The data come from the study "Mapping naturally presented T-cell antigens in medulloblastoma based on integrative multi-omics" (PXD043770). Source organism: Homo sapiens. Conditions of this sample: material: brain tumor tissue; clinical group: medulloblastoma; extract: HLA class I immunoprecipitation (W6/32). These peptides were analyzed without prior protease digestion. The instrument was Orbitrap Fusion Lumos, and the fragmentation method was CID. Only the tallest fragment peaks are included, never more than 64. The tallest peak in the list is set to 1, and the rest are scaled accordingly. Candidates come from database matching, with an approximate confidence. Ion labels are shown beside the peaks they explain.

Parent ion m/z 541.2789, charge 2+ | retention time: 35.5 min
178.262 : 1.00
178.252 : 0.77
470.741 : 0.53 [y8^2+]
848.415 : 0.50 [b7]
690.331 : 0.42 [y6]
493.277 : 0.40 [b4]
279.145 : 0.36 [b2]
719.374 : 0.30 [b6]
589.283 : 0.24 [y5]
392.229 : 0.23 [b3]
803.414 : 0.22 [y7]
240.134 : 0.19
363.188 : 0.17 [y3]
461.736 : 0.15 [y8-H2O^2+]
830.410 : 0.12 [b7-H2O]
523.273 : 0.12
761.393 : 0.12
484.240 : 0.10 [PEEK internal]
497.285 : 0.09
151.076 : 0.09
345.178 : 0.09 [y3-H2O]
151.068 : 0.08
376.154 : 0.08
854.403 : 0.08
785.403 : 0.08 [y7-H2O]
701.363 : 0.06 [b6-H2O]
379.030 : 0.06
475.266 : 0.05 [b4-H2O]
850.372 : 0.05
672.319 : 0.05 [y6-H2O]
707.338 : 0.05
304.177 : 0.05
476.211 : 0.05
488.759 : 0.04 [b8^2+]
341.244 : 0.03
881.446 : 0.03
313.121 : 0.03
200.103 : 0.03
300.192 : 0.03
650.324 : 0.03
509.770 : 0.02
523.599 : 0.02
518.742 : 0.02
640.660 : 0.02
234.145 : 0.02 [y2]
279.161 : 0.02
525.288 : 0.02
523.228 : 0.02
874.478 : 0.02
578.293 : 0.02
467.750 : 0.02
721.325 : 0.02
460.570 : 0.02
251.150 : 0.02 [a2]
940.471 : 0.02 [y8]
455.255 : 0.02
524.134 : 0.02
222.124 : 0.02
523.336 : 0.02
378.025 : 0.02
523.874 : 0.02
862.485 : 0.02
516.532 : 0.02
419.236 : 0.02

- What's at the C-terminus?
  Serine (S)

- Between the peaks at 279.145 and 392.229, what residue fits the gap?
  A residue mass of 113.084, that of leucine or isoleucine (L/I), matches the observed gap of 113.084.

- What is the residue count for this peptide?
  9 residues.

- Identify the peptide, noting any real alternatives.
  (+42.01)-VHLTPEEKS (confident, 99%)

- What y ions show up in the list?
  y2, y3, y5, y6, y7 and y8.

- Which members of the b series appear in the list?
  b2, b3, b4, b6, b7 and b8.